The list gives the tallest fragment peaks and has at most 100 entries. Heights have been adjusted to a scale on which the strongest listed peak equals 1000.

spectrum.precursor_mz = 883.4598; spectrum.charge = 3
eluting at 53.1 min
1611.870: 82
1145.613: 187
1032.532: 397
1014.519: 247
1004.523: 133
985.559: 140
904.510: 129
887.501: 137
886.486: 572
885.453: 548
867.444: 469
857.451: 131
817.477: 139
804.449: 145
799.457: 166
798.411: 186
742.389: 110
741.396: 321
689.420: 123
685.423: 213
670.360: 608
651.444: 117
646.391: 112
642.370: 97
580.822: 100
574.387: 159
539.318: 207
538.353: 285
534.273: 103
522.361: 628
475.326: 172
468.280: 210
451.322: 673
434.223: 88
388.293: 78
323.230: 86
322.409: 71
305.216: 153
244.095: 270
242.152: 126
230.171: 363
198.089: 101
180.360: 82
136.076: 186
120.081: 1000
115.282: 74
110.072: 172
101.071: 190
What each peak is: 101.07 Q immonium; 120.08 F immonium; 136.08 Y immonium; 242.15 int(LQ); 244.10 int(QD); 305.22 intact tag; 451.32 y1; 468.28 b1; 522.36 y2; 539.32 b2; 642.37 a3; 670.36 b3; 685.42 y3; 741.40 b4; 798.41 b5; 799.46 y4; 857.45 a6; 867.44 b6-H2O; 885.45 b6; 886.49 y5; 985.56 y6; 1004.52 a7; 1014.52 b7-H2O; 1032.53 b7; 1145.61 b8
Match: (tmtpro)-YAMAGSFLQDQFVSNYAK(tmtpro)
Estimated probability: 90%
Modified residues: a TMTpro tag on the N-terminus and a TMTpro tag on K18 | Formula: C109[13C]14H184N24[15N]4O34S | Theoretical neutral mass: 2647.3602 Da | Intensity explained: 73% | Backbone bonds with an ion: 14 of 17 | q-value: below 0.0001 | Source protein: T-box brain protein 1 (Tbr1, Q64336) | Residues: 425-442 | Residues whose order the peaks leave open: Q9-F12
Probably mixed in: (tmtpro)-GIVDQSQQAYQEAFEISK(tmtpro) [z=3] - 538.35 y2; 574.39 b3; 689.42 b4; 817.48 b5; 904.51 b6

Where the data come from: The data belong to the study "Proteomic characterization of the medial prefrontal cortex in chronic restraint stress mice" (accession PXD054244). The origin of the sample is Mus musculus. Experimental condition: material: medial prefrontal cortex. The protease here was trypsin. MS instrument: Orbitrap Fusion Lumos.